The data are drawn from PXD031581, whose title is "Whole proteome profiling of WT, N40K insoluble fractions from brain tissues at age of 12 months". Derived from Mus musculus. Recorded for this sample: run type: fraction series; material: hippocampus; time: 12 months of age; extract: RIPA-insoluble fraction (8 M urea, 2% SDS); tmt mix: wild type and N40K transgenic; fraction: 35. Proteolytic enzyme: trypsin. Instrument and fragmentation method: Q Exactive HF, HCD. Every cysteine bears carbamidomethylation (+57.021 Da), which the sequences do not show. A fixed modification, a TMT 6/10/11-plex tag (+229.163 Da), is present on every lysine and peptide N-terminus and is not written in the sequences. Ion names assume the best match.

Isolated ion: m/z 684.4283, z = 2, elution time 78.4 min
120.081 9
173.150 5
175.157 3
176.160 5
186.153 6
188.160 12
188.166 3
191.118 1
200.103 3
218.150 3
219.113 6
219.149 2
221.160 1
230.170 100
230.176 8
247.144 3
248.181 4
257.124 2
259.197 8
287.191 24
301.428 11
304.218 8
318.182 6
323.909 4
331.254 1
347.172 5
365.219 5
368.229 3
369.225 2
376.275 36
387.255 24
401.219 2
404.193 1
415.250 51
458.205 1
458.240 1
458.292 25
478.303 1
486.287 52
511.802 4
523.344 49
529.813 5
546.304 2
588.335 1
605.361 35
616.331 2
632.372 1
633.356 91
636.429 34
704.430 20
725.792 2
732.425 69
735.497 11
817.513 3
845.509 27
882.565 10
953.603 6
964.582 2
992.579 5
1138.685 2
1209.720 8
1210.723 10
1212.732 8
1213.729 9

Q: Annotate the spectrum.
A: y1 +K (376.275), y2 +F (523.344), y3 +I (636.429), y4 +V (735.497), y5 +F (882.565), y6 +A (953.603), b1 +G (287.191), b2 +Q (415.250), b3 +A (486.287), b4 +F (633.356), b5 +V (732.425), b6 +I (845.509), b7 +F (992.579), b4-NH3 (616.331), a1 (259.197), a2 (387.255), a3 (458.292), a4 (605.361), a5 (704.430), a6 (817.513), a7 (964.582), internal-AF-CO (191.118), internal-QA (200.103), internal-AF (219.113), internal-FV-CO (219.149), internal-FV (247.144), internal-AFV (318.182), internal-QAF (347.172), imm F (120.081), cleaved tag (230.170)

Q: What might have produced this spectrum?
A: GQAFVIFK
Reliability: 99%
Lower-ranked matches: none close

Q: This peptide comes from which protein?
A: U1 small nuclear ribonucleoprotein A (Snrpa, Q62189), residues 59 to 66; it is shared, with other genes numbering 1.